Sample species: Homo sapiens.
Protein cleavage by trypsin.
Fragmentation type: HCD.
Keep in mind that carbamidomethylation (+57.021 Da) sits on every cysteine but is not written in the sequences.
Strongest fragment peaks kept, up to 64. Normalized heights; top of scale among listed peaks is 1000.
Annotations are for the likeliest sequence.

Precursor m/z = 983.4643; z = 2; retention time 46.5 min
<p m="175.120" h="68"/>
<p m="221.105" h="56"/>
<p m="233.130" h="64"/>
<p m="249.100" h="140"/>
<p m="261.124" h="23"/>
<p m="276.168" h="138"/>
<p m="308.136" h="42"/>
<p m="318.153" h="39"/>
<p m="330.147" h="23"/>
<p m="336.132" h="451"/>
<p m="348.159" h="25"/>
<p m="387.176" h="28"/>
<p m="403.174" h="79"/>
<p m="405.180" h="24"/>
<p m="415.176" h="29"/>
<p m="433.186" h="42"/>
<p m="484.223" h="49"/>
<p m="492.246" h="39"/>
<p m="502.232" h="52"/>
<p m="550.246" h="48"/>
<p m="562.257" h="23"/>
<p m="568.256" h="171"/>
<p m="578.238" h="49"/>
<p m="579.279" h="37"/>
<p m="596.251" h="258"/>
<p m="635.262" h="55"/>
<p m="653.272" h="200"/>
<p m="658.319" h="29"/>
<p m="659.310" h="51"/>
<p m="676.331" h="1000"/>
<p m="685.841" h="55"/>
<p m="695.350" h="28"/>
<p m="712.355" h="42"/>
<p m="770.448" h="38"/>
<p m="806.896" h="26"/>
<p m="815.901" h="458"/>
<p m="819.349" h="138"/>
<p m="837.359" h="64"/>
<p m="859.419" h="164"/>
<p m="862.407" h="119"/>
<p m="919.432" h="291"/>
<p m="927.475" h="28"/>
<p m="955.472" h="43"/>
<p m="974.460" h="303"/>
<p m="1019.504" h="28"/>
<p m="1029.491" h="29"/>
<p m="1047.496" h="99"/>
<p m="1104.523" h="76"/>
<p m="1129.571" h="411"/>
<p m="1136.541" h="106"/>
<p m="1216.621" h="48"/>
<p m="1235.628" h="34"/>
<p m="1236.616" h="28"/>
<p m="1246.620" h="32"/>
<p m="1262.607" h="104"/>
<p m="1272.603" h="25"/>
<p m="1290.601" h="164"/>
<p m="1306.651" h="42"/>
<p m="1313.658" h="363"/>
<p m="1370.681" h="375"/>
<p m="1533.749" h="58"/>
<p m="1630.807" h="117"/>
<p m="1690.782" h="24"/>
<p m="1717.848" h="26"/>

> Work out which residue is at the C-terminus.
Arginine (R)

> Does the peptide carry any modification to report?
Yes, cyclisation to pyroglutamate on the N-terminus.

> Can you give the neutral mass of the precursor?
It comes to 1964.914 Da, via (m/z − 1.00728) × 2.

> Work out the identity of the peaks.
y_1 +R (175.120); y_2 +T (276.168); y_4 +SE (492.246); y_5 +S (579.279); y_6 +P (676.331); y_7 +W (862.407); y_8 +G (919.432); y_10 +PL (1129.571); y_12 +PS (1313.658); y_13 +G (1370.681); y_13^2+ (685.841); y_14 +Y (1533.749); y_15 +P (1630.807); y_15^2+ (815.901); y_16^2+ +S (859.419); b_2 +(-17.03)-QH (249.100); b_3 +S (336.132); b_4 +P (433.186); b_5 +Y (596.251); b_6 +G (653.272); b_8 +PS (837.359); b_10 +PL (1047.496); b_11 +G (1104.523); b_12 +W (1290.601); y_5-17 (562.257); y_6-18 (658.319); y_6-17 (659.310); y_15-18^2+ (806.896); b_4-18 (415.176); b_5-18 (578.238); b_6-18 (635.262); b_8-18 (819.349); b_10-18 (1029.491); a_2 (221.105); a_3 (308.136); a_5 (568.256); a_10 (1019.504); a_12 (1262.607); prec-18^2+ (974.460); PY-28 internal (233.130); PY internal (261.124); SPY-18 internal (330.147); SPY internal (348.159); SPYG internal (405.180); PYGPS internal (502.232)

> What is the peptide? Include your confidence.
1. (-17.03)-QHSPYGPSPLGWPSSETR [almost certain]

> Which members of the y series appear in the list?
y1, y2, y4, y5, y6, y7, y8, y10, y12, y13, y14, y15 and y16.

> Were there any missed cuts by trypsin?
No.